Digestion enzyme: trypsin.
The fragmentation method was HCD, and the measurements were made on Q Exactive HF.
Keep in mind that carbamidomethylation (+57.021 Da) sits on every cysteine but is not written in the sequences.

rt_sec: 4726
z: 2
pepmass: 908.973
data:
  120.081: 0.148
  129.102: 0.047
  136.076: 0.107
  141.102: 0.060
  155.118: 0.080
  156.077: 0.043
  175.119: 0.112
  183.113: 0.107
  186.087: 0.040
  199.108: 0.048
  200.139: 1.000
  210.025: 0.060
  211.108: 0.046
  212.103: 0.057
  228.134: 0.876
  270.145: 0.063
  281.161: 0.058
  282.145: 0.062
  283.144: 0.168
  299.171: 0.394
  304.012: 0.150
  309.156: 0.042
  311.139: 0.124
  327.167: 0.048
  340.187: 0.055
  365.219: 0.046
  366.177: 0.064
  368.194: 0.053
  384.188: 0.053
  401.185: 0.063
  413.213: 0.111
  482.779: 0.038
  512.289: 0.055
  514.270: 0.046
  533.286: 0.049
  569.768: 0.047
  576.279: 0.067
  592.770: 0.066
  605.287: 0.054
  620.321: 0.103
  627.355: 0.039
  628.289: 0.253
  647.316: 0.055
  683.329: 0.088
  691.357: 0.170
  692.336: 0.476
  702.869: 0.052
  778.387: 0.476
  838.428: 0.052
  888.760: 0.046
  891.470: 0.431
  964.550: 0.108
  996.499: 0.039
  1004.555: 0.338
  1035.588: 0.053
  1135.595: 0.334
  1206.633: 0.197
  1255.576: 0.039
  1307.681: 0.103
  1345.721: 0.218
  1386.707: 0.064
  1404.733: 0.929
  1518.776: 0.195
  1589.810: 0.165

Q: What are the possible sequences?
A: NIANPTAMLLSASNMLR 99%

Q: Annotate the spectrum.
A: 175.119 y_1, 533.286 y_4, 620.321 y_5, 691.357 y_6, 778.387 y_7, 891.470 y_8, 1004.555 y_9, 1135.595 y_10, 1206.633 y_11, 1307.681 y_12, 1404.733 y_13, 702.869 y_13²⁺, 1518.776 y_14, 1589.810 y_15, 228.134 b_2, 299.171 b_3, 413.213 b_4, 211.108 b_2-NH3, 281.161 b_3-H2O, 282.145 b_3-NH3, 200.139 a_2, 186.087 AN internal, 199.108 PT internal, 212.103 NP internal, 270.145 PTA internal, 384.188 ANPT internal, 401.185 PTAM internal, 514.270 PTAML internal, 627.355 PTAMLL internal

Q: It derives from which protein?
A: Isocitrate dehydrogenase [NAD] subunit beta, mitochondrial (IDH3B, O43837), residues 318 to 334.

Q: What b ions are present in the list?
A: b2, b3 and b4.

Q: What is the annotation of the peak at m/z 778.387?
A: m/z 778.387 = y_7; the last 7 residues (SASNMLR), charge 1+.